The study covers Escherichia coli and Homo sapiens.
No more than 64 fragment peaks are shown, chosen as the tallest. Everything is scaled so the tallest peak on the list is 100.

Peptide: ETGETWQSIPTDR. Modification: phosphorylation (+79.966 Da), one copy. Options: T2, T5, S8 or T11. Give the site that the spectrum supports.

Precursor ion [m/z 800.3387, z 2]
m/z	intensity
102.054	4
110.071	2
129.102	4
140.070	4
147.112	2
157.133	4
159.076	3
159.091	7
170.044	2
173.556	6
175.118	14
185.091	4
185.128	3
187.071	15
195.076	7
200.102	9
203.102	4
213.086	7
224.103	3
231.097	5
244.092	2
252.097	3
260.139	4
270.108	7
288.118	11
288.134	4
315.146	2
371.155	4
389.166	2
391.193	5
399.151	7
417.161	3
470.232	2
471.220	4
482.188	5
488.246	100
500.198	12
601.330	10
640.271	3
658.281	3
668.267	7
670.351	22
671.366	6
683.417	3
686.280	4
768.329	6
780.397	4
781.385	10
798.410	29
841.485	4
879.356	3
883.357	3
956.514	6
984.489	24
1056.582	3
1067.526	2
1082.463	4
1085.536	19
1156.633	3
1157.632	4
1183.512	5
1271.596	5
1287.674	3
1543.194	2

Fits S8, not T5: y6 at 768.329 and y8 at 1082.463. The signal assigned to y3 at 391.193, y4 at 488.246 and y5 at 601.330 is compatible with S8 and not with T11. Supporting ion data: b2 at 231.097, b3 at 288.118 and y6 at 768.329. Fit: S8, not T2. S8 carries the modification: ETGETWQS[+79.9663]IPTDR.

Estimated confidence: 0.99
Fragment ions: 102.05: a1, 159.08: int TG, 159.09: immonium W, 175.12: y1, 187.07: int GE, 203.10: a2, 213.09: b2-H2O, 231.10: b2, 260.14: int TW-CO, 270.11: b3-H2O, 288.12: b3, 288.13: int TW, 315.15: int WQ, 389.17: a4, 391.19: y3, 399.15: b4-H2O, 417.16: b4, 470.23: y4-H2O, 471.22: y4-NH3, 488.25: y4, 500.20: b5-H2O, 601.33: y5, 670.35: y6-H3PO4, 671.37: y6-H3PO4 M+1, 686.28: b6-H2O, 768.33: y6, 798.41: y7-H3PO4, 879.36: y7-NH3, 984.49: y8-H3PO4, 1082.46: y8, 1085.54: y9-H3PO4, 1183.51: y9, 1271.60: y11-H3PO4